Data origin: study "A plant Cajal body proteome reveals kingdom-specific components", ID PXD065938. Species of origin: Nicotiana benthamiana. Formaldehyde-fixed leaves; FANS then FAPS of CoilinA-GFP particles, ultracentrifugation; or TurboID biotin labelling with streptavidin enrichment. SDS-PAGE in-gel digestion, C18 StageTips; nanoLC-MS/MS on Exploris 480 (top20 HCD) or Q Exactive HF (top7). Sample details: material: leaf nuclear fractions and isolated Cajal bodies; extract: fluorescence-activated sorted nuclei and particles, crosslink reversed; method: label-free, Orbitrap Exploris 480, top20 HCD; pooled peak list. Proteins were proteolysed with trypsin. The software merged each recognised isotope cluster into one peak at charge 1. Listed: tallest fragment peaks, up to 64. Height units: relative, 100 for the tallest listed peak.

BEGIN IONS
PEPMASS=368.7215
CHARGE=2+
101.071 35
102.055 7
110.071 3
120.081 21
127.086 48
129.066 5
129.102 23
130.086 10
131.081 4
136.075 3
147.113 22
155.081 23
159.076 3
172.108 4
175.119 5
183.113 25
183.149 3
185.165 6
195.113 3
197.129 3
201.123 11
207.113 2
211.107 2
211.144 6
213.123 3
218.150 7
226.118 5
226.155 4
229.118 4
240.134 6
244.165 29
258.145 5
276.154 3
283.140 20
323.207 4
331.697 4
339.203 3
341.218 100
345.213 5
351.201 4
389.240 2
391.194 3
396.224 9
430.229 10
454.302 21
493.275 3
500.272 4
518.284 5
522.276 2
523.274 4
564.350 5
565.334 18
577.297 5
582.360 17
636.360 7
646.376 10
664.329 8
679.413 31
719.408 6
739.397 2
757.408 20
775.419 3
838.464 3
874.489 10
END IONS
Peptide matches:
#1 GPQLPPK (prob. 0.95)
Modified residues: none
Monoisotopic mass: 735.4279 Da
Bond coverage: 6 of 6
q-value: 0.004
Neutral mass: 735.428 Da
Residues the ladder does not order: none
Ion assignments:
101.071 → imm Q
127.086 → a2
129.102 → y1-H2O
130.086 → y1-NH3
147.113 → y1
155.081 → b2
183.149 → int. LP-CO
195.113 → int. PP
211.144 → int. LP
226.118 → int. PQ
226.155 → y2-H2O
244.165 → y2
283.140 → b3
323.207 → y3-H2O
331.697 → y6-NH3^2
339.203 → int. PQL
341.218 → y3
396.224 → b4
454.302 → y4
493.275 → b5
565.334 → y5-NH3
582.360 → y5
679.413 → y6